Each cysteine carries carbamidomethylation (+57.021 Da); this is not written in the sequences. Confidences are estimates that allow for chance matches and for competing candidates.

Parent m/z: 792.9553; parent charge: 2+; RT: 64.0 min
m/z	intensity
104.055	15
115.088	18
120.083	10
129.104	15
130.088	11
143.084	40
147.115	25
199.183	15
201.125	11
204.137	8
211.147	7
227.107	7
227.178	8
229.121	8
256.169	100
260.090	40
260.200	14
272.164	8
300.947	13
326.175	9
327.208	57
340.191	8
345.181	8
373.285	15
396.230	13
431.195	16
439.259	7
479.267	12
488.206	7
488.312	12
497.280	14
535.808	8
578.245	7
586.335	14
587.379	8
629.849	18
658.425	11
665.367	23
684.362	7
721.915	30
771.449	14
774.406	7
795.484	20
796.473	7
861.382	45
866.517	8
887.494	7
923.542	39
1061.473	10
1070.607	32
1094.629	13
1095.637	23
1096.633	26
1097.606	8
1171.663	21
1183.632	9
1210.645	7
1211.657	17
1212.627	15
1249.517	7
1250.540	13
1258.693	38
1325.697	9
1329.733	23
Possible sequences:
#1 (+43.01)-VLASTFGAHAVDLLK (confidence 90%)
Modified residues: carbamylation on the N-terminus | Share of listed intensity explained: 65% | Bond coverage: 14 of 14 | From protein: ATP-dependent 6-phosphofructokinase (pfkA, A0A2R8A0G9) | Location: 262-276 | Measured neutral mass: 1583.896 Da | Residues whose order the peaks leave open: none
Identified fragments: 115.088: a1 | 120.083: F immonium | 129.104: y1-H2O | 130.088: y1-NH3 | 143.084: b1 | 147.115: y1 | 199.183: internal LL-CO | 201.125: internal DL-CO | 227.178: internal LL | 229.121: internal DL | 256.169: b2 | 260.200: y2 | 272.164: internal LAS | 327.208: b3 | 373.285: y3 | 396.230: b4-H2O | 488.312: y4 | 497.280: b5-H2O | 535.808: y10++ | 586.335: y11++ | 587.379: y5 | 629.849: y12++ | 658.425: y6 | 665.367: y13++ | 721.915: y14++ | 795.484: y7 | 866.517: y8 | 923.542: y9 | 1070.607: y10 | 1171.663: y11 | 1212.627: b12 | 1258.693: y12 | 1325.697: b13 | 1329.733: y13

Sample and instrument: Sample details: material: bacterial cells; medium: meat simulation medium; time: exponential growth phase. Proteins were proteolysed with trypsin. The peptide ions were fragmented by HCD; the mass spectrometer was Q Exactive HF-X.